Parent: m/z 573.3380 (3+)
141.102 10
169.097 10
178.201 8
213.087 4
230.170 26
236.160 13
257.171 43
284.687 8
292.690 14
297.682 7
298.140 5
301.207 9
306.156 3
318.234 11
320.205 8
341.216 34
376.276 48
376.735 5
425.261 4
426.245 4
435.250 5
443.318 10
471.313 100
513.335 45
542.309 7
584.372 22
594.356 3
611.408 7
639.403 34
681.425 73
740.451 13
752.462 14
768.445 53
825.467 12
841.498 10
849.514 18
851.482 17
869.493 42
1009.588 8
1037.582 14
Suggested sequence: [TMT6plex]-AK[Acetyl]PAETPAPAHK[TMT6plex] (confidence 0.90)
Modifications: a TMT 6/10/11-plex tag on the N-terminus, acetylation on K2 and a TMT 6/10/11-plex tag on K12; Calculated mass: 1716.9928 Da; Error: -0.4 ppm; Explained intensity: 93%; Bond coverage: 11 of 11; From protein: Dihydrolipoyllysine-residue succinyltransferase component of 2-oxoglutarate dehydrogenase complex, mitochondrial (Dlst, Q9D2G2); Location: 154-165; Species: Mus musculus; Neutral mass: 1716.992 Da; Order taken from the database: none
Fragment ions: 376.276 -> y1, 513.335 -> y2, 257.171 -> y2^2+, 584.372 -> y3, 292.690 -> y3^2+, 681.425 -> y4, 341.216 -> y4^2+, 752.462 -> y5, 376.735 -> y5^2+, 849.514 -> y6, 425.261 -> y6^2+, 301.207 -> b1, 471.313 -> b2, 236.160 -> b2^2+, 284.687 -> b3^2+, 639.403 -> b4, 320.205 -> b4^2+, 768.445 -> b5, 869.493 -> b6, 435.250 -> b6^2+, 1037.582 -> b8, 851.482 -> b6-18, 426.245 -> b6-18^2+, 443.318 -> a2, 611.408 -> a4, 740.451 -> a5, 841.498 -> a6, 1009.588 -> a8, 141.102 -> int(PA-28), 169.097 -> int(PA), 298.140 -> int(PAE), 306.156 -> int(PAH), 230.170 -> whole tag

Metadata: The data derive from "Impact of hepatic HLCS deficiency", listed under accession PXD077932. The biological source of the sample is Mus musculus. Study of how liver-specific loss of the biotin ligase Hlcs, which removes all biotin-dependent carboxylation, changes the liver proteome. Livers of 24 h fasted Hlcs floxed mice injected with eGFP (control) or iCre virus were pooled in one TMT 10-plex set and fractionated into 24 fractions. The digesting enzyme was trypsin. MS instrument: Orbitrap Fusion Lumos | fragmentation: HCD.